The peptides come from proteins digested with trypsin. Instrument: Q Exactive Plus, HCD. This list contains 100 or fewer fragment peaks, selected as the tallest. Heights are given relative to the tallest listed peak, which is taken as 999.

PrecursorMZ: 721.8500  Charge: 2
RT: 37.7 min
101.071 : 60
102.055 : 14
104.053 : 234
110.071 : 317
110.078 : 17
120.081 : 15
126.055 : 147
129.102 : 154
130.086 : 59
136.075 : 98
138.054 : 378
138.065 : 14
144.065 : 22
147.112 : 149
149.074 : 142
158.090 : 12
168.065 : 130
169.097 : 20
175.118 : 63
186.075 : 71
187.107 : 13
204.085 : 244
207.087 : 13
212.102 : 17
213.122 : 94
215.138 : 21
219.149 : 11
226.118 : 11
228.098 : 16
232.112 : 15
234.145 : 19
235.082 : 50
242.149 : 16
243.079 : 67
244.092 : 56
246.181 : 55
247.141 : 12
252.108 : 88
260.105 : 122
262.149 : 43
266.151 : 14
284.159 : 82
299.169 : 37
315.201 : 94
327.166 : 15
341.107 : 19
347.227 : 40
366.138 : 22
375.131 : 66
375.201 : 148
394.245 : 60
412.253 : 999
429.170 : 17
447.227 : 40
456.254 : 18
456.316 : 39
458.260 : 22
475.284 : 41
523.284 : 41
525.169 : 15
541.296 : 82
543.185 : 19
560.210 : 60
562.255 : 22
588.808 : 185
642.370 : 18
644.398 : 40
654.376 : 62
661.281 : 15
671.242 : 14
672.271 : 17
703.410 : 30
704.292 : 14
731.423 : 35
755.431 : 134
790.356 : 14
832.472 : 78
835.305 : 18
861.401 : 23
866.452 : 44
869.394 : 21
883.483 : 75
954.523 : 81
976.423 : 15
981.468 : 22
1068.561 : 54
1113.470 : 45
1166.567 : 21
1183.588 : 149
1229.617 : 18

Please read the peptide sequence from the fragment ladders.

With m/z 721.8500 and charge 2+, the precursor has a neutral mass of 1441.685 Da.

y ions in order from the C-terminus, measured from water plus a proton (19.018):
y1 147.112: +128.094 = K
y3 315.201: +168.089 = a gap that may be A + P (this step gives no order)
y4 412.253: +97.052 = P
y5 541.296: +129.043 = E
y6 654.376: +113.080 = L/I
y7 755.431: +101.055 = T
y8 883.483: +128.052 = Q
y9 954.523: +71.040 = A
y10 1068.561: +114.038 = N
y11 1183.588: +115.027 = D
The last y ion falls 259.10 short of MH+, which corresponds to a gap that may be C + R, or M + Q (this step gives no order)

b series | from N-terminus | start H+ (1.007):
b2 260.105: +259.098 = a gap that may be C + R, or M + Q (this step gives no order)
b3 375.131: +115.026 = D
b5 560.210: +185.079 = a gap that may be A + N, or G + Q (this step gives no order)

Sequence with mass gaps: [259.098]DNAQTLEP[168.089]K. Any L could be I.

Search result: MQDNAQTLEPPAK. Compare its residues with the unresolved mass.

Gap 259.098 -> MQ (259.099)
Gap 168.089 -> PA (168.090)
Calculated mass 1441.687 Da; observed 1441.685 Da.

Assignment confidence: 99%
Ions assigned:
m/z 101.071: Q immonium
m/z 102.055: E immonium
m/z 104.053: M immonium
m/z 129.102: y(1)-H2O
m/z 130.086: y(1)-NH3
m/z 147.112: y(1)
m/z 169.097: internal PA
m/z 215.138: internal TL
m/z 232.112: a(2)
m/z 243.079: b(2)-NH3
m/z 244.092: internal QD
m/z 260.105: b(2)
m/z 266.151: internal PPA
m/z 315.201: y(3)
m/z 375.131: b(3)
m/z 394.245: y(4)-H2O
m/z 412.253: y(4)
m/z 429.170: internal QDNA
m/z 523.284: y(5)-H2O
m/z 541.296: y(5)
m/z 543.185: b(5)-NH3
m/z 560.210: b(5)
m/z 654.376: y(6)
m/z 671.242: b(6)-NH3
m/z 755.431: y(7)
m/z 866.452: y(8)-NH3
m/z 883.483: y(8)
m/z 954.523: y(9)
m/z 1068.561: y(10)
m/z 1166.567: y(11)-NH3
m/z 1183.588: y(11)